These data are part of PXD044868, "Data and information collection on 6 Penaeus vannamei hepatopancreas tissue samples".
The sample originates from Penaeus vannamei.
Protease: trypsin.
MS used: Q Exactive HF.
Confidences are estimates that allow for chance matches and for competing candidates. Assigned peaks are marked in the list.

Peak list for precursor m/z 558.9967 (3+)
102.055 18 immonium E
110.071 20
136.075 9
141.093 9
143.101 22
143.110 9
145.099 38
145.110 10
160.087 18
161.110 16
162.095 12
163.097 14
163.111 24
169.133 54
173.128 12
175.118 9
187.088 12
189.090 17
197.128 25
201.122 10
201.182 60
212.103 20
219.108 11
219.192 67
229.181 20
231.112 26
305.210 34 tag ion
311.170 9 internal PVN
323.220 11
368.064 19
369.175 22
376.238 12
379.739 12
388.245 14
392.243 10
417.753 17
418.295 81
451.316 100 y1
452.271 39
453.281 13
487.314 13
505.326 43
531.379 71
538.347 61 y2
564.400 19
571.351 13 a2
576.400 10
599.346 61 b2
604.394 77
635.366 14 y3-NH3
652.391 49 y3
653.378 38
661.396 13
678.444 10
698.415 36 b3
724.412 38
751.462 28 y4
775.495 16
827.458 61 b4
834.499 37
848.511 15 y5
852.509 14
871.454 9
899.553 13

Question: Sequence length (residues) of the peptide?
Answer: The peptide has 9 residues.

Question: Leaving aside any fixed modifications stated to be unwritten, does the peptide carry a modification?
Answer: Yes, this peptide carries an iTRAQ 8-plex tag on the N-terminus and an iTRAQ 8-plex tag on K9.

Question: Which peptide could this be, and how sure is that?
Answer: [iTRAQ8plex]-FFVEPVNSK[iTRAQ8plex], 99%

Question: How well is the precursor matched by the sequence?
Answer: Using the theoretical m/z of 558.9940, one obtains an error of +4.8 ppm.

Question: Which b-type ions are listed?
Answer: b2, b3 and b4.